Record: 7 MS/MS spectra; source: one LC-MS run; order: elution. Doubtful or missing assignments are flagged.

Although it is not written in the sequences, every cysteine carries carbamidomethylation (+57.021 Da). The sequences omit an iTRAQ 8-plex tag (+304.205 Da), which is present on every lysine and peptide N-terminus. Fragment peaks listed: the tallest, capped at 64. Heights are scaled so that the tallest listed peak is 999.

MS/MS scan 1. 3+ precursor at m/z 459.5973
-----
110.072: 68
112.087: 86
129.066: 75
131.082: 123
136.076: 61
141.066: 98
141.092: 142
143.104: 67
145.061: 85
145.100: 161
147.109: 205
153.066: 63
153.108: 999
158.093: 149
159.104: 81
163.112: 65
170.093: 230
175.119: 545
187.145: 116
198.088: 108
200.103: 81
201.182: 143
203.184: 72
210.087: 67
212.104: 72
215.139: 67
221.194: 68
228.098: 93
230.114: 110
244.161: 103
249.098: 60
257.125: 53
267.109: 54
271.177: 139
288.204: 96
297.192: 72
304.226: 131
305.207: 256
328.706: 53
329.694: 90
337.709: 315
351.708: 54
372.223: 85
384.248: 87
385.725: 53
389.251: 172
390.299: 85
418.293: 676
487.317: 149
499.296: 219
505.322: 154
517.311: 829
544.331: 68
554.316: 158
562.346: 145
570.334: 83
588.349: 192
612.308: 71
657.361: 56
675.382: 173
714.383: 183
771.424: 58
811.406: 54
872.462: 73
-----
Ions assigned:
175.12 → y1
288.20 → y2
389.25 → y3
517.31 → y5
588.35 → y6
675.38 → y7
872.46 → y10
418.29 → b1
505.32 → b2
562.35 → b3
158.09 → y1-NH3
271.18 → y2-NH3
372.22 → y3-NH3
499.30 → y5-H2O
570.33 → y6-H2O
657.36 → y7-H2O
714.38 → y8-H2O
487.32 → b2-H2O
544.33 → b3-H2O
771.42 → b6-H2O
390.30 → a1
129.07 → internal AG
141.07 → internal GT[Dehydrated]
145.06 → internal SG
187.15 → internal TI-CO
198.09 → internal GT[Dehydrated]G
200.10 → internal AGA
210.09 → internal SGT[Dehydrated]-H2O
212.10 → internal GAT-H2O
215.14 → internal TI
228.10 → internal SGT[Dehydrated]
230.11 → internal GAT
112.09 → imm(R-NH3)
Possible identities: {"LSGT[Dehydrated]GSAGATIR": 0.55, "LSGTGS[Dehydrated]AGATIR": 0.25}
Localization is not certain.

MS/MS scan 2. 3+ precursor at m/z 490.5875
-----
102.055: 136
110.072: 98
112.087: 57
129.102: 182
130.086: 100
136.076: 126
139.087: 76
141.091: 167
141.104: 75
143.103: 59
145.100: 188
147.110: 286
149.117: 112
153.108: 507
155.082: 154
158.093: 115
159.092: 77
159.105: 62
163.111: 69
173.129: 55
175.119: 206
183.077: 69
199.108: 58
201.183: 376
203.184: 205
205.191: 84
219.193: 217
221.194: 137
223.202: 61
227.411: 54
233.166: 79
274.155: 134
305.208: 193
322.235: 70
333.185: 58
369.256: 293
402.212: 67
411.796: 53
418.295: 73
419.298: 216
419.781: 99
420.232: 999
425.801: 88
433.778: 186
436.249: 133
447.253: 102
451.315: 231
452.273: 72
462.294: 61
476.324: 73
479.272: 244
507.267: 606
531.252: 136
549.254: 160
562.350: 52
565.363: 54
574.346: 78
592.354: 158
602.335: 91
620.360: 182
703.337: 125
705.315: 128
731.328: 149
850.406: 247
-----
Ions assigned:
175.12 → y1
333.19 → y3
402.21 → y4
531.25 → y5
703.34 → y7
850.41 → y8
420.23 → b1
507.27 → b2
620.36 → b3
158.09 → y1-NH3
602.34 → b3-H2O
479.27 → a2
592.35 → a3
102.06 → imm(E)
112.09 → imm(R-NH3)
Possible identities: {"DSLFTAES[Dehydrated]GTR": 0.60, "DSLFT[Dehydrated]AESGTR": 0.25}
Localization is not certain.

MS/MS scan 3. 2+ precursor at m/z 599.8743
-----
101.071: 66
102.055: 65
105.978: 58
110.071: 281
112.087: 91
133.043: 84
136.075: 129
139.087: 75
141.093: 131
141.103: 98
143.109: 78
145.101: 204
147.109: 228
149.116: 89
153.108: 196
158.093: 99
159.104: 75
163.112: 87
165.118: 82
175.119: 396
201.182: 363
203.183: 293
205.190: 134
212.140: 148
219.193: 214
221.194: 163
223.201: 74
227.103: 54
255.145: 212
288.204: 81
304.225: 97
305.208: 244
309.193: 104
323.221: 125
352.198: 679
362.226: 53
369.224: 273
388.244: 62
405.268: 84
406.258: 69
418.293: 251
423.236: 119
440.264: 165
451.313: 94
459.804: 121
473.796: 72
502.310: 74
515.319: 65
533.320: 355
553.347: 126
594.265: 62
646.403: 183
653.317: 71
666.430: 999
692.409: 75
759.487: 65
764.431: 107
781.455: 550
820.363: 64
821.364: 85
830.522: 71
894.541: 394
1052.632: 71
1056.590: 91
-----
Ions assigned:
175.12 → y1
369.22 → y3
440.26 → y4
553.35 → y5
666.43 → y6
781.46 → y7
418.29 → b1
533.32 → b2
646.40 → b3
759.49 → b4
830.52 → b5
158.09 → y1-NH3
255.15 → y2-NH3
352.20 → y3-NH3
423.24 → y4-NH3
764.43 → y7-NH3
515.32 → b2-H2O
112.09 → imm(R-NH3)
Possible identities: {"IN[Deamidated]LIAPPR": 0.99}
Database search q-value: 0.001

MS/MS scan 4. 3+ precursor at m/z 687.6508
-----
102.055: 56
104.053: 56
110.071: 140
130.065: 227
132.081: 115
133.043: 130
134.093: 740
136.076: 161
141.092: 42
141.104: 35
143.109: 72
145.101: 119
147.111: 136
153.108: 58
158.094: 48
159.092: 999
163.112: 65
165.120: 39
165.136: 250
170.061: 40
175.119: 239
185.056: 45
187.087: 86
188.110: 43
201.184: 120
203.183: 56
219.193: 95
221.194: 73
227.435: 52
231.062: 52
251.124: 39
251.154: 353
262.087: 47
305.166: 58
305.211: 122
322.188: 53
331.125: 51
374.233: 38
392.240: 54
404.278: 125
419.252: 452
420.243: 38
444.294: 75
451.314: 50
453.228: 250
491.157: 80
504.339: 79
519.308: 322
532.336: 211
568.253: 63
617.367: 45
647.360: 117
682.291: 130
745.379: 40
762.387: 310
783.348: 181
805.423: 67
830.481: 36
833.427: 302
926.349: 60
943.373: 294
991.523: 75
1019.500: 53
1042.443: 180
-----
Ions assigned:
175.12 → y1
322.19 → y2
453.23 → y3
568.25 → y4
682.29 → y5
783.35 → y6
943.37 → y7
1042.44 → y8
419.25 → b1
532.34 → b2
647.36 → b3
762.39 → b4
833.43 → b5
1019.50 → b6
158.09 → y1-NH3
305.17 → y2-NH3
926.35 → y7-NH3
745.38 → b4-NH3
504.34 → a2
231.06 → internal N[Deamidated]D
262.09 → internal CT
331.13 → internal TND
491.16 → internal CTND
104.05 → imm(M)
133.04 → imm(C(cam))
159.09 → imm(W)
305.21 → whole tag
Possible identities: {"NIN[Deamidated]DAWVCTNDMFR": 0.99}
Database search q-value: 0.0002; Species: Capra hircus

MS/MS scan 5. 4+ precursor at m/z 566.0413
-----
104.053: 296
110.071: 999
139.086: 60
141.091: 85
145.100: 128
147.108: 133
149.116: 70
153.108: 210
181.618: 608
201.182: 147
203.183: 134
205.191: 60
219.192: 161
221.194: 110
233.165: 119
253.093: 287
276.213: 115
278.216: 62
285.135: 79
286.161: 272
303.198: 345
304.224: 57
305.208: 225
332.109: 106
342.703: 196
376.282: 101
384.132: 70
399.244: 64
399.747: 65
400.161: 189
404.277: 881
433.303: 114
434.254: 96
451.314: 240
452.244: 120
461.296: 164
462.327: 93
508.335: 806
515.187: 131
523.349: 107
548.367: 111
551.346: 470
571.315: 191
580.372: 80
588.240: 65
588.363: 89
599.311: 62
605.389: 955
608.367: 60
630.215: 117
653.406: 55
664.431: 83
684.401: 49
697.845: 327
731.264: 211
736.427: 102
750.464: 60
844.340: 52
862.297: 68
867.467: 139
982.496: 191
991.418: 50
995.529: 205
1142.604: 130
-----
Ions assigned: no ion series assigned
Possible identities: none found

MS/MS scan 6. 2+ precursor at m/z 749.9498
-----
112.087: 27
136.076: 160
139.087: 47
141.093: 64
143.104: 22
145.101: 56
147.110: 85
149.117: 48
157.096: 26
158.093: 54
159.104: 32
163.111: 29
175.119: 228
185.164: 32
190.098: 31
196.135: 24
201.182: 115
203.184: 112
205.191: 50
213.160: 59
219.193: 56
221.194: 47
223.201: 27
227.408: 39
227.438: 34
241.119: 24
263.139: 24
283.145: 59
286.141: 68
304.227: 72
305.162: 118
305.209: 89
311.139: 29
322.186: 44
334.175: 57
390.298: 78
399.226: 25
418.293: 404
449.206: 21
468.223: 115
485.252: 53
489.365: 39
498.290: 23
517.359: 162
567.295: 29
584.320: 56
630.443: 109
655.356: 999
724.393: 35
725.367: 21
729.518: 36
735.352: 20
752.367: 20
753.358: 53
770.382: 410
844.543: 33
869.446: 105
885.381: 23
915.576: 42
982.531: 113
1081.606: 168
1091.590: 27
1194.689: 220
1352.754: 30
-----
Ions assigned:
175.12 → y1
322.19 → y2
485.25 → y3
584.32 → y4
655.36 → y5
770.38 → y6
869.45 → y7
982.53 → y8
1081.61 → y9
418.29 → b1
517.36 → b2
630.44 → b3
729.52 → b4
844.54 → b5
915.58 → b6
158.09 → y1-NH3
305.16 → y2-NH3
468.22 → y3-NH3
567.30 → y4-NH3
753.36 → y6-NH3
390.30 → a1
489.37 → a2
185.16 → internal VL-CO
213.16 → internal VL
263.14 → internal VY
283.15 → internal YF-CO
286.14 → internal VN[Deamidated]A
311.14 → internal YF
334.18 → internal AVY
399.23 → internal LVN[Deamidated]A
112.09 → imm(R-NH3)
136.08 → imm(Y)
Possible identities: {"LVLVN[Deamidated]AVYFR": 0.99}
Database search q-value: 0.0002

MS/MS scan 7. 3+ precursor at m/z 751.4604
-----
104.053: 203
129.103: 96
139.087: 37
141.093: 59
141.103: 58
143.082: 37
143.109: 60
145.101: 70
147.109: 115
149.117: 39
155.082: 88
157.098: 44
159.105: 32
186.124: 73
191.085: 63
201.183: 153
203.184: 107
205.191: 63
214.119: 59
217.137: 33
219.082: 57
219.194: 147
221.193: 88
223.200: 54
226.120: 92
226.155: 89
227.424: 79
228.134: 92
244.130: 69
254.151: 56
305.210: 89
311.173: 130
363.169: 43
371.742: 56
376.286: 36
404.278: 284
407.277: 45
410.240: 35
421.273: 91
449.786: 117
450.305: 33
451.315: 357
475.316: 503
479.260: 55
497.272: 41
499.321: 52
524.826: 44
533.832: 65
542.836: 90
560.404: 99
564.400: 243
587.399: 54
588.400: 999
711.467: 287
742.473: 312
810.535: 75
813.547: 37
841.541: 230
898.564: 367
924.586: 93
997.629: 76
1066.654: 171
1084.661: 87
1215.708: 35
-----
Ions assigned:
451.32 → y1
564.40 → y2
711.47 → y3
810.54 → y4
924.59 → y5
404.28 → b1
475.32 → b2
588.40 → b3
742.47 → b5
841.54 → b6
898.56 → b7
997.63 → b8
1084.66 → b9
1215.71 → b10
1066.65 → b9-H2O
376.29 → a1
560.40 → a3
813.55 → a6
129.10 → internal GV-CO
155.08 → internal PG
157.10 → internal GV
186.12 → internal NV-CO
214.12 → internal NV
226.12 → internal GVS-H2O
228.13 → internal LN
244.13 → internal GVS
254.15 → internal PGV
311.17 → internal PGVG
410.24 → internal PGVGV
497.27 → internal PGVGVS
104.05 → imm(M)
305.21 → whole tag
Possible identities: {"VALPGVGVSMLNVFLK": 0.99}
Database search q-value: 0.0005; Species: Capra hircus

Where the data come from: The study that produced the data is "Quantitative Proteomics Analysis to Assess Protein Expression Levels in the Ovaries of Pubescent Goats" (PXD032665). Taxon: Capra hircus. Sample conditions: strain: Anhui white goat; material: ovary; itraq mix: prepubertal and pubertal ovaries. The protease used was trypsin. Which instrument? Q Exactive HF.